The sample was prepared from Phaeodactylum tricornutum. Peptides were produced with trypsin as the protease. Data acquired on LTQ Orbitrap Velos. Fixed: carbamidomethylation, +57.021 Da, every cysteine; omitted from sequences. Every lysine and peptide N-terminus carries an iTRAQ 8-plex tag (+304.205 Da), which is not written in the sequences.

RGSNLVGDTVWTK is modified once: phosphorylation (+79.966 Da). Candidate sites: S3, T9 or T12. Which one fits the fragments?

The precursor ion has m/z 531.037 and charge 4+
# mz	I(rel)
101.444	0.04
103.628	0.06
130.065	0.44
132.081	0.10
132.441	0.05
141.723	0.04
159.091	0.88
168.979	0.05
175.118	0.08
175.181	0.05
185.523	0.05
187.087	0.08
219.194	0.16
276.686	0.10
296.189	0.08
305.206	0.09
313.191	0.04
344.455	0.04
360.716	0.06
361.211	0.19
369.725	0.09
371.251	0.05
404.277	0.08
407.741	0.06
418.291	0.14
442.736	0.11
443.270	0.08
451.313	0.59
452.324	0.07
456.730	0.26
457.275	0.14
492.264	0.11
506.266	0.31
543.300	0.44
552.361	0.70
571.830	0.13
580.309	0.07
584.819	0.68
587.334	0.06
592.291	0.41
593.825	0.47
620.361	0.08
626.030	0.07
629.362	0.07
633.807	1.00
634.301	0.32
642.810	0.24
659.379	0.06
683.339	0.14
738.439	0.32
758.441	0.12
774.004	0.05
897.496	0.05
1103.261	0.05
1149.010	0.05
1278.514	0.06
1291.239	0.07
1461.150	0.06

The assignment to S3 agrees with b5++ at 456.730, b6++ at 506.266 and b8++ at 592.291, while the assignment to T9 does not. A modification at S3 accounts for y2 at 552.361, b8++ at 592.291 and y3 at 738.439, whereas one at T12 does not. The modified site is S3, giving RGS(+79.97)NLVGDTVWTK.

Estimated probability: 0.99
Assignments: b9-H2O++ = 633.807; imm W = 159.091; y2 = 552.361; y1 = 451.313; b9-H3PO4++ = 593.825; b8-H3PO4++ = 543.300; b8++ = 592.291; b9-NH3++ = 634.301; y3 = 738.439; b6++ = 506.266; b5++ = 456.730; b9++ = 642.810; y3-NH3++ = 361.211; b6-H3PO4++ = 457.275; b10-H2O++ = 683.339; y2++ = 276.686; y3++ = 369.725; y3-H2O++ = 360.716; b5-H3PO4++ = 407.741